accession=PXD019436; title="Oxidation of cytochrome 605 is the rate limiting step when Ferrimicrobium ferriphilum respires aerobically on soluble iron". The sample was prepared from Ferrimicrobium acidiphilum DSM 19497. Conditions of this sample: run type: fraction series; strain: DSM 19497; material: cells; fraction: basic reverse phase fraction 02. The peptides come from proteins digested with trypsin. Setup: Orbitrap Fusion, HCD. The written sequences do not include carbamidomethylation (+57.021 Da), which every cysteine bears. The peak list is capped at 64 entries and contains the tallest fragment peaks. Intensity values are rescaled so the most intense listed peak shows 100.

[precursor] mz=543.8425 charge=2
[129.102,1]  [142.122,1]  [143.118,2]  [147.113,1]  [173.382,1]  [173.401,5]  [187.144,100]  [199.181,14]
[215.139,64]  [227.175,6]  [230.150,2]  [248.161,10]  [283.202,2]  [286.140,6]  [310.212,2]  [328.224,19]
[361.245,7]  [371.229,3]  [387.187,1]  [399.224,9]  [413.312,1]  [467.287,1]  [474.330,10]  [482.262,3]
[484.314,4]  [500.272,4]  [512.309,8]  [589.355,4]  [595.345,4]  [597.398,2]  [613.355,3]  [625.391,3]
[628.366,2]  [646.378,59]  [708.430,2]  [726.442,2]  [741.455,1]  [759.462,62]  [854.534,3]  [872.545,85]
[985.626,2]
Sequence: TLLIGDLLTK
ID confidence: 99%
Alternatives: none
Mods: none
Formula: C50H91N11O15
Theoretical neutral mass: 1085.6696 Da
Error: +0.8 ppm
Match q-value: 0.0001
From protein: Major facilitator superfamily protein (FEAC_11860, A0A0D8FUV4)
Position in protein: 12-21
Precursor neutral mass: 1085.670 Da
Order taken from the database: none
Ions assigned: 147.113 y1 | 248.161 y2 | 361.245 y3 | 474.330 y4 | 589.355 y5 | 646.378 y6 | 759.462 y7 | 872.545 y8 | 985.626 y9 | 215.139 b2 | 328.224 b3 | 613.355 b6 | 726.442 b7 | 129.102 y1-H2O | 230.150 y2-H2O | 628.366 y6-H2O | 741.455 y7-H2O | 371.229 y7-H2O^2 | 854.534 y8-H2O | 484.314 y9-H2O^2 | 310.212 b3-H2O | 595.345 b6-H2O | 708.430 b7-H2O | 187.144 a2 | 199.181 int. LL-CO | 227.175 int. LL | 286.140 int. IGD | 399.224 int. LIGD